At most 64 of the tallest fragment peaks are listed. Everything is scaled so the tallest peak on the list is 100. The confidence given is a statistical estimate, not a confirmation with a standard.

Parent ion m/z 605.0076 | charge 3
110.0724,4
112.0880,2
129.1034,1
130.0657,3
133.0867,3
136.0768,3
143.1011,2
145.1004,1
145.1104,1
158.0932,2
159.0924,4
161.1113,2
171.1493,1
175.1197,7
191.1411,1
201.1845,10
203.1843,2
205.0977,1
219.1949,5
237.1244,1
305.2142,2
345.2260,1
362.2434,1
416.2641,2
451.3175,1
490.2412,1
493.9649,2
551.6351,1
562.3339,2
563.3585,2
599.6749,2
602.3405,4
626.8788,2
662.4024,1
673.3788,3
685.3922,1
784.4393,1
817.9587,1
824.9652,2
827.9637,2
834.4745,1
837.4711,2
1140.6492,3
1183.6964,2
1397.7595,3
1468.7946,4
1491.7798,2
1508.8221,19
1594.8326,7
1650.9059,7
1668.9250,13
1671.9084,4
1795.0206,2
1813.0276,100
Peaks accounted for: 112.0880 (R-NH3 immonium), 158.0932 (y1-NH3), 159.0924 (W immonium), 175.1197 (y1), 205.0977 (b2), 305.2142 (whole tag), 345.2260 (y3), 416.2641 (y4), 490.2412 (b4), 493.9649 (y10(3+)), 602.3405 (y5), 626.8788 (y8(2+)), 662.4024 (y9(2+)), 673.3788 (y6), 784.4393 (b11(2+)), 824.9652 (y12-NH3(2+)), 1140.6492 (b7), 1397.7595 (b9), 1468.7946 (b10), 1813.0276 (p)
Candidate sequences:
  FGERAFK[iTRAQ8plex]AWAVAR (99%)
Mass error: -5.1 ppm; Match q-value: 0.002; From protein: Albumin (ALB, P02768); Protein positions: 230-242; Protein's organism: Homo sapiens; Order taken from the database: F1-G2, F6-K7

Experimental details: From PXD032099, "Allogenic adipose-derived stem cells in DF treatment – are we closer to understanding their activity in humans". Taxonomy: Homo sapiens. Experimental condition: material: wound scraping; clinical group: neuropathic diabetic foot ulcer. The digestion used trypsin. MS used: Q Exactive. These are deconvoluted peaks, so an ion of higher charge, the precursor included, can appear at its 1+ m/z.